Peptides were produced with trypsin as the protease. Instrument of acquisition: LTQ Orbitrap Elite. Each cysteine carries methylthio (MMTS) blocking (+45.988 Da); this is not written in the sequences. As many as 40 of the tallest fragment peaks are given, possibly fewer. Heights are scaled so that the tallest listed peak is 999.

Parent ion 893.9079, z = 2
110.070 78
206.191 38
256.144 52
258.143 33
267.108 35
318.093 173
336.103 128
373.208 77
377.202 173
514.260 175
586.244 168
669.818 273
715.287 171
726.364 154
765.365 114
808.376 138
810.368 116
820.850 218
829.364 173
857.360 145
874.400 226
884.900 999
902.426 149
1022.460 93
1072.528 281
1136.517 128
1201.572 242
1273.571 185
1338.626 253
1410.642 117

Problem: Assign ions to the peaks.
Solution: y3+ +TEK (377.20), y4+ +H (514.26), y6+ +NH (765.37), y7+ +H (902.43), y9+ +GL (1072.53), y10+ +E (1201.57), y11+ +H (1338.63), y11++ (669.82), y12++ +L (726.36), b3+ +CSV (336.10), b5+ +LH (586.24), b6+ +E (715.29), b9+ +GLH (1022.46), b10+ +N (1136.52), b11+ +H (1273.57), b12+ +H (1410.64), b14++ +TE (820.85), y2-H2O+ (258.14), b3-H2O+ (318.09), precursor-H2O++ (884.90), int. HE (267.11), imm H (110.07)

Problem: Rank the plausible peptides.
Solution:
  CSVLHEGLHNHHTEK (near certain, 99%)

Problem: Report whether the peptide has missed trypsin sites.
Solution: None.